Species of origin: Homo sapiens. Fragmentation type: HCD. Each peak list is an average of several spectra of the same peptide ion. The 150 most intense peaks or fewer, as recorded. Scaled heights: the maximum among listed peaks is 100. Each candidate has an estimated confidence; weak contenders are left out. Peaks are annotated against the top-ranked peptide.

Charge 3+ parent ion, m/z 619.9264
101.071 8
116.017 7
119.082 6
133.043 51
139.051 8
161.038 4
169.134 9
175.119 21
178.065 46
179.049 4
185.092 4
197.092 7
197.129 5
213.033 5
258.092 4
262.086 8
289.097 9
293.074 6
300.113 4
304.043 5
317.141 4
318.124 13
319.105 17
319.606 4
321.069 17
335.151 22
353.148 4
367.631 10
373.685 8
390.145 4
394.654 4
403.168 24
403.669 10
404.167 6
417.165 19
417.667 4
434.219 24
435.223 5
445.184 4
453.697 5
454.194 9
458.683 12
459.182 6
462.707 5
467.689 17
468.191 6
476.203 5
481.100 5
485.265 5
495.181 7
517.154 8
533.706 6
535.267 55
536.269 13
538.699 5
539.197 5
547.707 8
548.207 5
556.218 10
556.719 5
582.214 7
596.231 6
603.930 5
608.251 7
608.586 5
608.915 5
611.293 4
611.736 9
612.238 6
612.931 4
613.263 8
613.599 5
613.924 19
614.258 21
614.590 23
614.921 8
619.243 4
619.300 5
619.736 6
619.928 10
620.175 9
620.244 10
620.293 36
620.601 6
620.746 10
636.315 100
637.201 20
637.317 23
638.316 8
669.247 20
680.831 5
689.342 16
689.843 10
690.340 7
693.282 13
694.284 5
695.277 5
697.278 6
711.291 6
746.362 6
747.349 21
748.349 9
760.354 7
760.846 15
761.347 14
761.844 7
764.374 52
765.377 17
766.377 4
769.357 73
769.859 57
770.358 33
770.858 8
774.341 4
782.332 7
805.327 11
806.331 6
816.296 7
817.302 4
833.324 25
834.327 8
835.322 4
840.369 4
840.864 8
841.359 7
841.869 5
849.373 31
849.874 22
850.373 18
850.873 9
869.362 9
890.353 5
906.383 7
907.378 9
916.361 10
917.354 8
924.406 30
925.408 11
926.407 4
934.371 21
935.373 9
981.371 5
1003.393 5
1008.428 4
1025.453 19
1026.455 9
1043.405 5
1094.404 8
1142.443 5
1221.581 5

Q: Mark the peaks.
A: 175.119 is y1, 335.151 is y2, 434.219 is y3, 535.267 is y4, 636.315 is y5, 764.374 is y6, 924.406 is y7, 462.707 is y7 2+, 1025.453 is y8, 1221.581 is y10, 611.293 is y10 2+, 689.342 is y11 2+, 769.357 is y12 2+, 849.373 is y13 2+, 321.069 is b2, 481.100 is b3, 637.201 is b4, 319.105 is b4 2+, 367.631 is b5 2+, 833.324 is b6, 417.165 is b6 2+, 934.371 is b7, 467.689 is b7 2+, 1094.404 is b8, 547.707 is b8 2+, 611.736 is b9 2+, 317.141 is y2-H2O, 318.124 is y2-NH3, 746.362 is y6-H2O, 747.349 is y6-NH3, 373.685 is y6-H2O 2+, 907.378 is y7-NH3, 453.697 is y7-H2O 2+, 454.194 is y7-NH3 2+, 1008.428 is y8-NH3, 680.831 is y11-NH3 2+, 760.354 is y12-H2O 2+, 760.846 is y12-NH3 2+, 840.369 is y13-H2O 2+, 840.864 is y13-NH3 2+, 816.296 is b6-NH3, 916.361 is b7-H2O, 458.683 is b7-H2O 2+, 538.699 is b8-H2O 2+, 133.043 is a1, 293.074 is a2, 805.327 is a6, 906.383 is a7, 613.924 is precursor-H2O 3+, 619.928 is precursor 3+, 169.134 is internal-PV-CO, 197.129 is internal-PV, 262.086 is internal-TC(cam), 289.097 is internal-C(cam)Q, 390.145 is internal-TC(cam)Q, 101.071 is immonium Q, 319.606 is b4 2+ iso1, 417.667 is b6 2+ iso1, 435.223 is y3 iso1, 459.182 is b7-H2O 2+ iso1, 468.191 is b7 2+ iso1, 536.269 is y4 iso1, 539.197 is b8-H2O 2+ iso1, 548.207 is b8 2+ iso1, 612.238 is b9 2+ iso1, 614.258 is precursor-H2O 3+ iso1, 614.590 is precursor-H2O 3+ iso2, 614.921 is precursor-H2O 3+ iso3, 637.317 is y5 iso1, 638.316 is y5 iso2, 689.843 is y11 2+ iso1, 690.340 is y11 2+ iso2, 748.349 is y6-NH3 iso1, 761.347 is y12-NH3 2+ iso1, 761.844 is y12-NH3 2+ iso2, 765.377 is y6 iso1, 766.377 is y6 iso2, 769.859 is y12 2+ iso1, 770.358 is y12 2+ iso2, 770.858 is y12 2+ iso3, 806.331 is a6 iso1, 817.302 is b6-NH3 iso1, 834.327 is b6 iso1, 835.322 is b6 iso2, 841.359 is y13-NH3 2+ iso1, 841.869 is y13-NH3 2+ iso2, 849.874 is y13 2+ iso1, 850.373 is y13 2+ iso2, 850.873 is y13 2+ iso3, 917.354 is b7-H2O iso1, 925.408 is y7 iso1, 926.407 is y7 iso2, 935.373 is b7 iso1, 1026.455 is y8 iso1

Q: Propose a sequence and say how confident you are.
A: C(cam)C(cam)C(cam)RPVTC(cam)QTTVC(cam)R, probability 99%

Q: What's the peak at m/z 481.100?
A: m/z 481.100 is assigned as b3, that is, the first 3 residues (CCC), charge 1+.

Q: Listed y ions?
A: y1, y2, y3, y4, y5, y6, y7, y8, y10, y11, y12 and y13.

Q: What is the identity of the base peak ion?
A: The annotation at m/z 636.315 is y5, which stands for the last 5 residues (TTVCR), charge 1+.

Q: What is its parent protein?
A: Keratin-associated protein 2-1 (KRTAP2-1, Q9BYU5), residues 29 to 42 (other genes whose proteins hold it: 3).